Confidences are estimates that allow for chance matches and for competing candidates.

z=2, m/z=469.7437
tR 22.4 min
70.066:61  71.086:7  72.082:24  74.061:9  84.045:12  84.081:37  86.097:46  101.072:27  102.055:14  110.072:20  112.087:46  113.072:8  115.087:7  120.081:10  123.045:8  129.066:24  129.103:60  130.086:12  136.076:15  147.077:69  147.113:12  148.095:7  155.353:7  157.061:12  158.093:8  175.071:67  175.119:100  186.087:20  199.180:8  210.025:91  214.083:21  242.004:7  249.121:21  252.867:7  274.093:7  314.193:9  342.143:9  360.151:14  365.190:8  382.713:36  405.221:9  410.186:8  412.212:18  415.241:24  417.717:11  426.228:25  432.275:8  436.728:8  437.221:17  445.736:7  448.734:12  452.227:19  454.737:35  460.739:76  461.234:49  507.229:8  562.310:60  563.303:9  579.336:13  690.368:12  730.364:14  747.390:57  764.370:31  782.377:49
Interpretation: SSGQFTRR
Assignment confidence: almost certain, 99%
Modified residues: none; Calculated monoisotopic mass: 937.4730 Da; Explained intensity: 53%; Protein match: 17.6 kDa class I heat shock protein 2 (HSP17.6B, Q9ZW31); Protein positions: 104-111; Species: Arabidopsis thaliana; Measured neutral mass: 937.473 Da
Peak assignments:
74.061 → imm T
84.045 → imm Q-NH3
101.072 → imm Q
112.087 → imm R-NH3
120.081 → imm F
147.077 → a(2)
157.061 → b(2)-H2O
158.093 → y(1)-NH3
175.071 → b(2)
175.119 → y(1)
186.087 → int(GQ)
214.083 → b(3)-H2O
314.193 → y(2)-NH3
342.143 → b(4)-H2O
360.151 → b(4)
382.713 → y(6)++
415.241 → y(3)-NH3
417.717 → y(7)-NH3++
426.228 → y(7)++
460.739 → parent-H2O++
461.234 → parent-NH3++
562.310 → y(4)-NH3
579.336 → y(4)
690.368 → y(5)-NH3
747.390 → y(6)-NH3
764.370 → b(7)

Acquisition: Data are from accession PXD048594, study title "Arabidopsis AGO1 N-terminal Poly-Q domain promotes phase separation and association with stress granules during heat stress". The specimen is from Arabidopsis thaliana. Conditions of this sample: material: seedlings, GFP immunoprecipitate. Proteins were digested with trypsin. These spectra were measured on Q Exactive Plus.